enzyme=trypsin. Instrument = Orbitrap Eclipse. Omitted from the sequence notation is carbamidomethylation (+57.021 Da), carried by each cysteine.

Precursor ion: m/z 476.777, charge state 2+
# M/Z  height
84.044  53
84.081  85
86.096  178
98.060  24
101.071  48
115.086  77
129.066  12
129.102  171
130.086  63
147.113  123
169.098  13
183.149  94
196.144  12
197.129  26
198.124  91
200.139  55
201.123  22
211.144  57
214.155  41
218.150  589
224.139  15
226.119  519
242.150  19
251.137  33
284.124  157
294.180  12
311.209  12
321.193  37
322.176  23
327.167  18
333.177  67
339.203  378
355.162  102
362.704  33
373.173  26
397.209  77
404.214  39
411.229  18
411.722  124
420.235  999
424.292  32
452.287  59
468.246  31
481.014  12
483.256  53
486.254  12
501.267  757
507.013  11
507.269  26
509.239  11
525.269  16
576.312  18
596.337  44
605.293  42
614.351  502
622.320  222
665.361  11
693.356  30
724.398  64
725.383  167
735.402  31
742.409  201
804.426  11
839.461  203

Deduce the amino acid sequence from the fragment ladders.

The precursor m/z of 476.777 at charge 2+ translates to a neutral mass of 951.539 Da.

Here is the y series, read from the C-terminus and starting from water plus a proton (19.018):
y1 147.113: +128.095 = K
y2 218.150: +71.037 = A
y3 333.177: +115.027 = D
y4 404.214: +71.037 = A
y5 501.267: +97.053 = P
y6 614.351: +113.084 = L/I
y7 742.409: +128.058 = Q
y8 839.461: +97.052 = P
Subtract the last y ion from the whole peptide (MH+): 113.09 = L/I

Beginning at a proton (1.007), read the b ions from the N-terminus:
b2 211.144: +210.137 = possibly L/I + P (order not shown)
b3 339.203: +128.059 = Q
b4 452.287: +113.084 = L/I
b? 735.402: +283.115 = possibly P + W (order not shown)
Going from the last b ion to the whole peptide (MH+ minus water): 199.13 = possibly A + K (order not shown)

The matched sequence, IPQLPADAK, has a theoretical mass of 951.539 Da. Caveat: nothing in these steps tells L from I.

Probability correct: 99%
Identified fragments: 147.113: y1 +K; 218.150: y2 +A; 333.177: y3 +D; 404.214: y4 +A; 501.267: y5 +P; 251.137: y5 2+; 614.351: y6 +L; 742.409: y7 +Q; 839.461: y8 +P; 420.235: y8 2+; 211.144: b2 +IP; 339.203: b3 +Q; 452.287: b4 +L; 735.402: b7 +PAD; 129.102: y1-H2O; 130.086: y1-NH3; 200.139: y2-H2O; 201.123: y2-NH3; 483.256: y5-H2O; 596.337: y6-H2O; 724.398: y7-H2O; 725.383: y7-NH3; 362.704: y7-H2O 2+; 411.229: y8-H2O 2+; 411.722: y8-NH3 2+; 321.193: b3-H2O; 322.176: b3-NH3; 183.149: a2; 311.209: a3; 424.292: a4; 169.098: int. PA; 198.124: int. PQ-CO; 214.155: int. QL-CO; 226.119: int. PQ; 242.150: int. QL; 284.124: int. PAD; 355.162: int. PADA; 397.209: int. LPAD; 622.320: int. PQLPAD; 84.044: immonium Q-NH3; 84.081: immonium K-NH3; 86.096: immonium L/I; 101.071: immonium Q